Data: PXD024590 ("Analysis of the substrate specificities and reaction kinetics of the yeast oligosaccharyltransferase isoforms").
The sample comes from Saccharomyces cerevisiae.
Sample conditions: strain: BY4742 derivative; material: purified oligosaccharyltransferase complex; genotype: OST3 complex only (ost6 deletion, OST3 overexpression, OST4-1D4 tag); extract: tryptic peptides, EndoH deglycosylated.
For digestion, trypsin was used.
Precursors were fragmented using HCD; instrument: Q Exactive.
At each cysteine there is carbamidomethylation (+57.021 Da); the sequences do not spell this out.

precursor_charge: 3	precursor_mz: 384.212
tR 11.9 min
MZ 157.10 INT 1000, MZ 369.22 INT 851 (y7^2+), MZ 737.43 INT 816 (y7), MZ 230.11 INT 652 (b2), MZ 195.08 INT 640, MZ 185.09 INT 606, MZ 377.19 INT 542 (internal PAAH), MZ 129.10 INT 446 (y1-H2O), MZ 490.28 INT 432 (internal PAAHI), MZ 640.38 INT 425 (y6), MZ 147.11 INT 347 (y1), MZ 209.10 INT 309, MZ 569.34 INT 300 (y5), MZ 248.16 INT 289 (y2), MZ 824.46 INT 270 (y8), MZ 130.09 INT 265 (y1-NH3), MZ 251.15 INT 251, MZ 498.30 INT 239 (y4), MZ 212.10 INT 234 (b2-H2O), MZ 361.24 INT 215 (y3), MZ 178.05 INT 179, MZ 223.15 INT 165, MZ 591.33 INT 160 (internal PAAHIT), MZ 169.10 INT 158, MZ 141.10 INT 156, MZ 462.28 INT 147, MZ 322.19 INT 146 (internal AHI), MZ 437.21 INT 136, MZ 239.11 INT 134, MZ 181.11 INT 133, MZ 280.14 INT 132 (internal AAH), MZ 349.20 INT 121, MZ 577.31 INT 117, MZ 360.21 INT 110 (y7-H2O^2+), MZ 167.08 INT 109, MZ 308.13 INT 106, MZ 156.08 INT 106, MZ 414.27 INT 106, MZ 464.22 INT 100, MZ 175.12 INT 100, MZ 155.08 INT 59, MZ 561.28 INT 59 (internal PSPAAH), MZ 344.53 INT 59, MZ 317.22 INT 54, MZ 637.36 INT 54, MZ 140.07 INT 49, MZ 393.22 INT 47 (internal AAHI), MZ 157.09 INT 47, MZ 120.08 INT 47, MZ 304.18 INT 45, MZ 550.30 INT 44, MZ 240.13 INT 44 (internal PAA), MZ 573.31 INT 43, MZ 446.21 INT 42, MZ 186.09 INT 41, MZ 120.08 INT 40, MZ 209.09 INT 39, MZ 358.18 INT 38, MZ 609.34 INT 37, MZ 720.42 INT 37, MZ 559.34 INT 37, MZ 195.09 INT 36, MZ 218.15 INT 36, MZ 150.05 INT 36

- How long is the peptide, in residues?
  Peptide length = 11 residues.

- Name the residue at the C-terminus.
  Lysine (K)

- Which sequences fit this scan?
  TQPSPAAHITK, 0.99

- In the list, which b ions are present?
  b2.

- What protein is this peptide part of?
  Oligo(A)/oligo(T)-binding protein (DAT1, P13483), residues 227 to 237.

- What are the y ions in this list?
  y1, y2, y3, y4, y5, y6, y7 and y8.